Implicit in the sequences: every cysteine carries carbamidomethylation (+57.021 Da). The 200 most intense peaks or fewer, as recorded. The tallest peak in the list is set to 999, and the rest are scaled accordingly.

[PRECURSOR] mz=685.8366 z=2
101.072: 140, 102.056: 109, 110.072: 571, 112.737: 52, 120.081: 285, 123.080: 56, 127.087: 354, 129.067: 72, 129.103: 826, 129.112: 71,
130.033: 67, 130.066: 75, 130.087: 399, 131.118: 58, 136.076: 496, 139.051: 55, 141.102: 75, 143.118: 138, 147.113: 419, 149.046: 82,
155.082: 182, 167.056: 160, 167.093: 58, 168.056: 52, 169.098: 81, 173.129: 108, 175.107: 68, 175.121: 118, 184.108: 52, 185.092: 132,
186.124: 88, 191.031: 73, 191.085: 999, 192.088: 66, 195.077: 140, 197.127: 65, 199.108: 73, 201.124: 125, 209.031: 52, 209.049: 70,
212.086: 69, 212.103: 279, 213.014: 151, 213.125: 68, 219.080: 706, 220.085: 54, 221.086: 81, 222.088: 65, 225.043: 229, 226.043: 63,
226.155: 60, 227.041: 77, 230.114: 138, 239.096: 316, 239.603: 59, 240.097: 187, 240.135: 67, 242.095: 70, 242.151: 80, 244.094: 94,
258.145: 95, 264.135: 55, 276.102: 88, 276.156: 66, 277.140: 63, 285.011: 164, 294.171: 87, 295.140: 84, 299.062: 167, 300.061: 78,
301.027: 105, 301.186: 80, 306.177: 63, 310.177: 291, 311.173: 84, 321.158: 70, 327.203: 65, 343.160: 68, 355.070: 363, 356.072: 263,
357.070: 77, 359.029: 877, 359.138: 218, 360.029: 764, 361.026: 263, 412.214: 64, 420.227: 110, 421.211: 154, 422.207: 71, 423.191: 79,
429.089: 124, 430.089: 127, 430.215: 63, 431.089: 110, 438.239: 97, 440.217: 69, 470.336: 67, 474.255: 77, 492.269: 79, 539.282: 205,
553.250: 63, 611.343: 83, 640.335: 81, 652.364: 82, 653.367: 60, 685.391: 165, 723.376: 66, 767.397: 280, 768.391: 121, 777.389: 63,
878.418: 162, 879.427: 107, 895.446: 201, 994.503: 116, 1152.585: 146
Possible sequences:
1. M[+15.9949]AGTVQDLTQYK (99%)
Calculated mass: 1369.6548 Da
Mass error: +2.8 ppm
Share of listed intensity explained: 41%
Bonds covered: 10 of 11
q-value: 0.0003
Source protein: histidine kinase (NITMOv2_0173, A0A0K2G6N9)
Residues the ladder does not order: M1-A2
Annotated peaks: y1+ 147.113; y2+ 310.177; y3+ 438.239; y4+ 539.282; y5+ 652.364; y6+ 767.397; y7+ 895.446; y8+ 994.503; y10+ 1152.585; b2+ 219.080; b3+ 276.102; y1-H2O+ 129.103; y1-NH3+ 130.087; y3-H2O+ 420.227; y3-NH3+ 421.211; y7-NH3+ 878.418; b2-CH4SO+ 155.082; b3-CH4SO+ 212.103; b4-H2O+ 359.138; b8-CH4SO+ 768.391; a2+ 191.085; internal-AGT 230.114; internal-GTV-H2O 240.135; internal-GTV 258.145; internal-VQD 343.160; imm(Q) 101.072; imm(Y) 136.076; a2+ iso1 192.088; b2+ iso1 220.085; y5+ iso1 653.367; y7-NH3+ iso1 879.427

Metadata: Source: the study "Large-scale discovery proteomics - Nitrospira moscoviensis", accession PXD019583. Sample from Nitrospira moscoviensis. Sample conditions: strain: M-1; genome: NZ_CP011801.1; material: cells; medium: NOB mineral salts medium with nitrite; setting: membrane bioreactor, steady state; extract: membrane protein fraction (DDM solubilised). Peptides were generated by digestion with trypsin. MS instrument: Q Exactive.